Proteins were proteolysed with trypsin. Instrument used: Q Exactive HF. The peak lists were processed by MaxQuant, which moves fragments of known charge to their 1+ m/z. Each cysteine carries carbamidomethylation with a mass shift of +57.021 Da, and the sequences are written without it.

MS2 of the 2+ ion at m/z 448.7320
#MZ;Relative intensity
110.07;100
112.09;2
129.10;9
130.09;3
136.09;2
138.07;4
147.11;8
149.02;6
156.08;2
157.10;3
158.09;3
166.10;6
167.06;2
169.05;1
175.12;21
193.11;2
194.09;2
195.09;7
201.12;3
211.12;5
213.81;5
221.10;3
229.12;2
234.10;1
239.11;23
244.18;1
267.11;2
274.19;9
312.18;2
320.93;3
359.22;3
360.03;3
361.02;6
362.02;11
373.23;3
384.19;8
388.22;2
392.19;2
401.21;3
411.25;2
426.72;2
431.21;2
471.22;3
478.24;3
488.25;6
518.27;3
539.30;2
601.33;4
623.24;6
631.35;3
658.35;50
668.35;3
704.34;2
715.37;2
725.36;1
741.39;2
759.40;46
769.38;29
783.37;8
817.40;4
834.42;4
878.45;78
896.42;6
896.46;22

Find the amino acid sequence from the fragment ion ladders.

The precursor at m/z 448.7320 with charge 2+ has a neutral mass of 895.449 Da.

The y ladder begins at 19.018 (water plus a proton) and is read from the C-terminus:
y1 175.12: +156.10 = R
y3 401.21: +226.09 = perhaps E + P (order unknown)
y4 488.25: +87.04 = S
y5 601.33: +113.08 = L/I
y6 658.35: +57.02 = G
y7 759.40: +101.05 = T
What remains between the final y ion and the whole peptide (MH+)? 137.06 = H

What the steps support is HTGLS<gap 226.09>R; they leave the rest open. Read L as L or I.

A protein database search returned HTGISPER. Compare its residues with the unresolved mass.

226.09: PE, 226.095 by calculation
The peptide's calculated mass is 895.451 Da.

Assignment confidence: firm, 99%
Explained peaks:
Imm-H 110.07
Imm-R-NH3 112.09
y1-NH3+ 158.09
y1+ 175.12
internal IS 201.12
a2+ 211.12
b2-H2O+ 221.10
b2+ 239.11
y3-NH3+ 384.19
y3+ 401.21
y4-NH3+ 471.22
b5-H2O+ 478.24
y4+ 488.25
y5+ 601.33
y6+ 658.35
b7-H2O+ 704.34
y7-H2O+ 741.39
y7+ 759.40
p+ 896.46